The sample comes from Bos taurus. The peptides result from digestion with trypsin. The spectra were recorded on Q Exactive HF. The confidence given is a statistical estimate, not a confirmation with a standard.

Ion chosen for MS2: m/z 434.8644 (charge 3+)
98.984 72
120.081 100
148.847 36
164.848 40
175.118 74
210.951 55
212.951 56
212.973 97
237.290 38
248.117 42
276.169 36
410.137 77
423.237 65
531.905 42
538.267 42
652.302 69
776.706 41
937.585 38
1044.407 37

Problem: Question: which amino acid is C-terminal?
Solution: R, that is, arginine.

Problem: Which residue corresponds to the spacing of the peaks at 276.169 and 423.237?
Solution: Delta = 147.068; match: phenylalanine (F) (residue mass 147.068).

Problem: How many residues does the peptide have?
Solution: It has 11 residues.

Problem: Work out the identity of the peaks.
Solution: y1 +R 175.118 | y2 +T 276.169 | y3 +F 423.237 | y4 +D 538.267 | y6 +GG 652.302 | b3 +DFM(ox) 410.137 | imm(F) 120.081

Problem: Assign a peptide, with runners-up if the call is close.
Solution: DFM(ox)IQGGDFTR
How sure: 0.99
Alternatives: none close